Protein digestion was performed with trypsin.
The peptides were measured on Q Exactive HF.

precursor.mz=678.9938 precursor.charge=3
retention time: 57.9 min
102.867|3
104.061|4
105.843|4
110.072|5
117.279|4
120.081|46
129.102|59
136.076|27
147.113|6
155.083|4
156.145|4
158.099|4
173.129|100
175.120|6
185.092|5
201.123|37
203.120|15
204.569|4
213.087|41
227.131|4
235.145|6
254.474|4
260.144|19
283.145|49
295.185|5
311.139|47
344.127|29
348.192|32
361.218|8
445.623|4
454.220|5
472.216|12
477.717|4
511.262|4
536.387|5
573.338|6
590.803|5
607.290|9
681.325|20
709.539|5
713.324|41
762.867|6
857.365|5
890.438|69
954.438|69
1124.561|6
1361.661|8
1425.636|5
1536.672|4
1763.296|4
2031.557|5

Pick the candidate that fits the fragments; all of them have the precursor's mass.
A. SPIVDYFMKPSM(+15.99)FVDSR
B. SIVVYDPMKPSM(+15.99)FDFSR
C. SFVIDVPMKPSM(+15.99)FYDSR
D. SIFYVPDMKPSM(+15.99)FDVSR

The peptide is SIFYVPDMKPSM(+15.99)FDVSR (D).

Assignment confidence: 0.99
What each peak is:
ion	m/z
Imm-F	120.081
Imm-Y	136.076
a(2)	173.129
y(1)	175.120
PS internal	185.092
b(2)	201.123
PD internal	213.087
MK internal	260.144
FY-CO internal	283.145
FY internal	311.139
PDM internal	344.127
b(3)	348.192
y(3)	361.218
y(8)^2	477.717
b(4)	511.262
y(10)^2	607.290
y(12)-CH4SO^2	681.325
y(12)^2	713.324
y(13)^2	762.867
y(8)-CH4SO	890.438
y(8)	954.438
y(12)	1425.636